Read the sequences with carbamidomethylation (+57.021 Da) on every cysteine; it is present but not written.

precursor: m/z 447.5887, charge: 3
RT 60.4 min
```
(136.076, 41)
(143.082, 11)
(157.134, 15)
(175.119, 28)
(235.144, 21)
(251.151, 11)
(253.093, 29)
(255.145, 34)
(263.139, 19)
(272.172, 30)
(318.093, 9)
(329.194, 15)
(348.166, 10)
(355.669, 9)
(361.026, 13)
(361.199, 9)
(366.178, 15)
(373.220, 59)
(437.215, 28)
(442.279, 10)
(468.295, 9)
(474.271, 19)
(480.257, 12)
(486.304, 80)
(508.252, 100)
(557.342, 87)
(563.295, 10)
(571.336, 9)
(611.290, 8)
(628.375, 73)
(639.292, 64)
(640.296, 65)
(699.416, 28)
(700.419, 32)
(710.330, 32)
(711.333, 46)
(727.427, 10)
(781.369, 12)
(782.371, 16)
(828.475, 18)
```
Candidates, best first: {"YVIHTVGPIWR": "almost certain, 99%"}
PTMs: none
Chemical formula: C65H97N17O14
Calculated mass: 1339.7401 Da
Precursor error: +3.1 ppm
Bond coverage: 6 of 10
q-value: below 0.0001
Observed mass: 1339.744 Da
Order taken from the database: Y1-V2, I3-H4, V6-G7, P8-I9
Marked peaks:
Imm-Y: 136.076
y1: 175.119
a2: 235.144
b2: 263.139
y7: 828.475
y6: 727.427
y4: 571.336
y2: 361.199
Likely interfering peptide: HDLAAMAAAITPR (3+, m/z 446.57): b2 253.093, y2 272.172, b3 366.178, y3 373.220, b4 437.215, y4 486.304, b5 508.252, y5 557.342, y6 628.375, b6 639.292, y7 699.416, b7 710.330, b8 781.369

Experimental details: organism=Moorella thermoacetica ATCC 39073. Conditions of this sample: strain: ATCC 39073. The protease here was trypsin. Tandem mass spectra were obtained on Orbitrap Fusion Lumos by means of HCD fragmentation.